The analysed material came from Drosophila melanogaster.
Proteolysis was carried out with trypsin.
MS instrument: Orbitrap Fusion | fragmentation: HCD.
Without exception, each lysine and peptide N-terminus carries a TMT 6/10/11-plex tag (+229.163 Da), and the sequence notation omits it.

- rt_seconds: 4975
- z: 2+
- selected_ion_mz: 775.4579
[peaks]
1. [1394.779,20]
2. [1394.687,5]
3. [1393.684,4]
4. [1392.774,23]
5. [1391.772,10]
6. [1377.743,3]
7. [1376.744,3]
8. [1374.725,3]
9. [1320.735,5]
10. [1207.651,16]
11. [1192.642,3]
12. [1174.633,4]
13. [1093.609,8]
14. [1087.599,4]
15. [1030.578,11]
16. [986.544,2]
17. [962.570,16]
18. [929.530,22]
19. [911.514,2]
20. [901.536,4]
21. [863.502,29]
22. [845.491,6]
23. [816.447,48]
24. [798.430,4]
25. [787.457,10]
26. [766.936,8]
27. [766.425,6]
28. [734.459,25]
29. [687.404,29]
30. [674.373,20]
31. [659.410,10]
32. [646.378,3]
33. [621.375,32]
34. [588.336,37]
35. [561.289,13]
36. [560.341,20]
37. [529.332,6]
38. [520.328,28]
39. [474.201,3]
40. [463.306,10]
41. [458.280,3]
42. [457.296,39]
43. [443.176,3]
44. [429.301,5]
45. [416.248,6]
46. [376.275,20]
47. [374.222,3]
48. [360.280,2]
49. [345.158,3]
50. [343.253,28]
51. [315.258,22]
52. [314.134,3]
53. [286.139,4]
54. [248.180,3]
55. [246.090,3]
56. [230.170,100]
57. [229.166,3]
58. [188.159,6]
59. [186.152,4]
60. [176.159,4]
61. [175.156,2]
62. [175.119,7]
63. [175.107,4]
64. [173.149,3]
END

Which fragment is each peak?
230.170: whole tag
246.090: int. NM
315.258: a_1+
343.253: b_1+
345.158: int. NMV
376.275: y_1+
429.301: a_2+
457.296: b_2+
463.306: y_2+
474.201: int. NMVE
520.328: y_3+
560.341: a_3+
588.336: b_3+
621.375: y_4+
659.410: a_4+
687.404: b_4+
734.459: y_5+
766.936: precursor-NH3++
798.430: b_5-H2O+
816.447: b_5+
845.491: y_6-H2O+
863.502: y_6+
901.536: a_6+
911.514: b_6-H2O+
929.530: b_6+
962.570: y_7+
1030.578: b_7+
1087.599: b_8+
1093.609: y_8+
1174.633: b_9+
1207.651: y_9+

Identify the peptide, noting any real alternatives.
LNMVELTGSK
Probability correct: 0.90

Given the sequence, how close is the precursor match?
Against the calculated m/z of 775.4548, the error is +4.0 ppm.

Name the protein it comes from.
Xylulose kinase (Dmel\CG3534, Q9VEQ0), residues 159 to 168.

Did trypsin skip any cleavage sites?
Missed cleavages: none.